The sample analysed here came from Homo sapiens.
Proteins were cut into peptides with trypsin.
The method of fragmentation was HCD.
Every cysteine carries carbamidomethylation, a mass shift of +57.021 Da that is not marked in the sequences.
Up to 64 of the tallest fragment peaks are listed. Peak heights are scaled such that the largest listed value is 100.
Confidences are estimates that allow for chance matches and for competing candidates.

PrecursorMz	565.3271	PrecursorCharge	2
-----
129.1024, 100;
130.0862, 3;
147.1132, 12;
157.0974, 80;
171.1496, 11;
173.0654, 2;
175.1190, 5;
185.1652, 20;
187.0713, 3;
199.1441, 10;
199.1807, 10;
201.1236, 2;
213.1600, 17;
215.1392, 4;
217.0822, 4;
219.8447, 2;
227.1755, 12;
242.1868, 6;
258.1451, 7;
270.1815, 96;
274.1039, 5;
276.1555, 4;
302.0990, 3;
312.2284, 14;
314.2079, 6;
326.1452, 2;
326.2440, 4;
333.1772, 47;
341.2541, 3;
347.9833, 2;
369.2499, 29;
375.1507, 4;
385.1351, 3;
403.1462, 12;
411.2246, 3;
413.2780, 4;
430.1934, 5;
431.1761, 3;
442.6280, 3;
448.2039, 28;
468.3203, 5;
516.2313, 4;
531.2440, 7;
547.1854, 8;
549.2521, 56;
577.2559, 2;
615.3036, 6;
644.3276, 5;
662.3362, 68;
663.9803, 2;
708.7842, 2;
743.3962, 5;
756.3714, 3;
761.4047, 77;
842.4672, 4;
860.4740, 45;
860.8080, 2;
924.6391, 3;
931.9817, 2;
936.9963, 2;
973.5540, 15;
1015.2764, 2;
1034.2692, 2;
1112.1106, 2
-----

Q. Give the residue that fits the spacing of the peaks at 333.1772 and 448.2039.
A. Between the peaks lies a gap of 115.0267, matching aspartate (D), for which the residue mass is 115.0269.

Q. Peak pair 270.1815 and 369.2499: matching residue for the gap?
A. The spacing of 99.0684 matches valine (V), whose residue mass is 99.0684.

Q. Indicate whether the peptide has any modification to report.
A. Yes. What should be reported: carbamylation on the N-terminus.

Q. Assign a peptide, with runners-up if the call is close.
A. {"(carb)-ILVVITDGEK": 0.99}

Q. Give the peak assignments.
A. 129.1024 a1, 130.0862 y1-NH3, 147.1132 y1, 157.0974 b1, 171.1496 int. VV-CO, 185.1652 int. LV-CO, 187.0713 int. GE, 199.1441 int. VV, 213.1600 int. LV, 215.1392 int. IT, 217.0822 int. TD, 242.1868 a2, 258.1451 y2-H2O, 270.1815 b2, 274.1039 int. TDG, 276.1555 y2, 302.0990 int. DGE, 312.2284 int. LVV, 314.2079 int. VIT, 333.1772 y3, 341.2541 a3, 369.2499 b3, 403.1462 int. TDGE, 413.2780 int. VVIT, 430.1934 y4-H2O, 431.1761 y4-NH3, 448.2039 y4, 468.3203 b4, 531.2440 y5-H2O, 549.2521 y5, 644.3276 y6-H2O, 662.3362 y6, 743.3962 y7-H2O, 761.4047 y7, 842.4672 y8-H2O, 860.4740 y8, 973.5540 y9

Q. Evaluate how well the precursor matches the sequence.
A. Expected m/z 565.3268; deviation +0.5 ppm.